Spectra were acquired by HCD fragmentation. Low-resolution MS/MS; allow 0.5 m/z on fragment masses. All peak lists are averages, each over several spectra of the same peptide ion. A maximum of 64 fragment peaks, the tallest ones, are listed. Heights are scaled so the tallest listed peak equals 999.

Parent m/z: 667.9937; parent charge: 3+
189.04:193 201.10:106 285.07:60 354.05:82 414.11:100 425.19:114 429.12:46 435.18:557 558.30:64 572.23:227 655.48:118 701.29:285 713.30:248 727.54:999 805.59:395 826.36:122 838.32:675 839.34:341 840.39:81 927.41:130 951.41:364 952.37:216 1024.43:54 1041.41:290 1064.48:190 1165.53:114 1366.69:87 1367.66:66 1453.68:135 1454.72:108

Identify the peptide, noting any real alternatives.
#1 STGFGVSGGSTLIHEFYSR (99%)

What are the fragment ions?
b2: 189.04
y3: 425.19
y4: 572.23
y11^2+: 655.48
y5: 701.29
y13^2+: 727.54
y15^2+: 805.59
y6: 838.32
y6 isotope: 839.34
y7: 951.41
y7 isotope: 952.37
y8: 1064.48
y9: 1165.53
y12: 1366.69
y12 isotope: 1367.66
y13: 1453.68
y13 isotope: 1454.72

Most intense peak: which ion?
Assignment for m/z 727.54: y13^2+, i.e. the last 13 residues (SGGSTLIHEFYSR), charge 2+.

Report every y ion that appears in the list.
y3, y4, y5, y6, y7, y8, y9, y11, y12, y13 and y15.